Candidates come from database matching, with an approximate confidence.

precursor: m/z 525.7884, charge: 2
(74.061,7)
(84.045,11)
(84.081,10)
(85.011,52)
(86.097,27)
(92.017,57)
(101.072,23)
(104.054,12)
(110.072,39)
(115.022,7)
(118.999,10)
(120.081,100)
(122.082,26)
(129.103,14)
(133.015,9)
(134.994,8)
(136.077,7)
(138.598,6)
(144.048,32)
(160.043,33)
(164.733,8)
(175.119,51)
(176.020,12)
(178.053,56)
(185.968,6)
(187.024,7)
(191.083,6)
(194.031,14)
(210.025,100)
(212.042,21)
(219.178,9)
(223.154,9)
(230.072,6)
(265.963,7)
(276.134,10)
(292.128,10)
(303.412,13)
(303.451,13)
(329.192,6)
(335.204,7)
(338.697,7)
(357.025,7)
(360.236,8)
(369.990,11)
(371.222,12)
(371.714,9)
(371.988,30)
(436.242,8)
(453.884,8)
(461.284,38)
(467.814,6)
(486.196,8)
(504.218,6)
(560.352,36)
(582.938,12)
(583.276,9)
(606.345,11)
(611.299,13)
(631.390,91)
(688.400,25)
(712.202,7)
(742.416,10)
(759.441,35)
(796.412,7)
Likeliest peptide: SGFQAVTGKR (very strong)
Mods: none
Monoisotopic mass: 1049.5618 Da
Neutral mass: 1049.562 Da
Stretches of unproven order: S1-F3, G8-K9
Ions assigned: imm T = 74.061, imm Q-NH3 = 84.045, imm K-NH3 = 84.081, imm Q = 101.072, imm F = 120.081, y1+ = 175.119, b3+ = 292.128, y3+ = 360.236, y7-H2O++ = 371.222, y7-NH3++ = 371.714, y4+ = 461.284, y5+ = 560.352, y6+ = 631.390, y7-NH3+ = 742.416, y7+ = 759.441

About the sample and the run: The specimen is from Drosophila virilis. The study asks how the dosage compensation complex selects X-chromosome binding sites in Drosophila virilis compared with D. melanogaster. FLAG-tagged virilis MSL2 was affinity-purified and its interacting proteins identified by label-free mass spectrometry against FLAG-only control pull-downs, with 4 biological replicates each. Experimental condition: treatment: FLAG pull-down of MSL2vir-FLAG; extract: anti-FLAG affinity purification, on-bead tryptic digest. Enzyme: trypsin. The instrument was Q Exactive HF, and the fragmentation method was HCD.